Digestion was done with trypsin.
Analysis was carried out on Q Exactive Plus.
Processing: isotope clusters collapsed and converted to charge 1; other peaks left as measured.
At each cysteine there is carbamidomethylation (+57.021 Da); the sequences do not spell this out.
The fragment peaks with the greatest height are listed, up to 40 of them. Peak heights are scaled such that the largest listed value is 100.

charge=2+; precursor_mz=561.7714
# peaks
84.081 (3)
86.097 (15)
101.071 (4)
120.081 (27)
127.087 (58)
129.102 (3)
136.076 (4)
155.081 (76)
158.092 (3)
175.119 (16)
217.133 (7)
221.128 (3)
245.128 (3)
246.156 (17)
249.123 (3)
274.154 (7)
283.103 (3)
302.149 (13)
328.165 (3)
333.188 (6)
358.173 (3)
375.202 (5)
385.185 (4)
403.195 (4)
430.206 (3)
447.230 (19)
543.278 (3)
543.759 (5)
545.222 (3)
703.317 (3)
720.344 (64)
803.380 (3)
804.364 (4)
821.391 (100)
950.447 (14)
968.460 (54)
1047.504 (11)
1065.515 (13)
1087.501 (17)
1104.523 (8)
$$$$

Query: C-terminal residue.
R (arginine).

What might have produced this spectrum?
GPFTCLNSAR
Chance of being right: 0.99
Other candidates: none close

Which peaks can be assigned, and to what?
y7 821.39
b2 155.08
y6 720.34
a2 127.09
y8 968.46
immonium F 120.08
y4 447.23
y2 246.16
y1 175.12
immonium L/I 86.10
y8-H2O 950.45
b3 302.15
y9 1065.52
y9-H2O 1047.50
a3 274.15
internal PF-CO 217.13
y3 333.19
a4 375.20
b4 403.20
b4-H2O 385.19
y7-NH3 804.36
y7-H2O 803.38
internal FT 249.12
y4-NH3 430.21
internal PF 245.13
internal FT-CO 221.13
y1-NH3 158.09
y6-NH3 703.32
b5-H2O 545.22

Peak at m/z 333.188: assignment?
The peak at m/z 333.188 is y3: the last 3 residues (SAR), charge 1+.

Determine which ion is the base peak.
m/z 821.391 is due to y7, that is, the last 7 residues (TCLNSAR), charge 1+.

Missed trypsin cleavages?
No site was missed.